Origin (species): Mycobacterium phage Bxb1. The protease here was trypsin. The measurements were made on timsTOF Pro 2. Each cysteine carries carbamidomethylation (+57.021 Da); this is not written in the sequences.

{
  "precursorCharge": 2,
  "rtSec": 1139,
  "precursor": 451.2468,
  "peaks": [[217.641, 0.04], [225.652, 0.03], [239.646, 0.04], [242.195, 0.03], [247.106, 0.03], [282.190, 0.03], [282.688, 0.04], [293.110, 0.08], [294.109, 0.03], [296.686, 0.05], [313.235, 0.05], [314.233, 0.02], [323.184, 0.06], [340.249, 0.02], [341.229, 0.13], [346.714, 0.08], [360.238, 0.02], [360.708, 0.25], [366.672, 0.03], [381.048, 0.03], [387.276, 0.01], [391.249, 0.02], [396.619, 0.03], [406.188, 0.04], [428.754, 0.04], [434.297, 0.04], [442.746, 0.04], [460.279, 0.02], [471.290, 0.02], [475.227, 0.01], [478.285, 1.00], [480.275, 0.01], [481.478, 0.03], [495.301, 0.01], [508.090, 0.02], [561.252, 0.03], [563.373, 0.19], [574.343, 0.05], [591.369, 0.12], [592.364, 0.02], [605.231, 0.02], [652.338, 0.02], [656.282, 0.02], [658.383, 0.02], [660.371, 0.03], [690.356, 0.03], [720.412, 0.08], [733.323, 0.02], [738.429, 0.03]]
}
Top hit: RIAHLEY
Posterior probability: 60%
Alternatives: anything else, 40%
Measured neutral mass: 900.479 Da
Ion assignments: b(3) +RIA (341.229), b(4) +H (478.285), b(4)++ (239.646), b(5) +L (591.369), b(6) +E (720.412), b(6)++ (360.708), y(2)-H2O (293.110), b(4)-H2O (460.279), b(5)-NH3 (574.343), a(2) (242.195), a(3) (313.235), a(5) (563.373)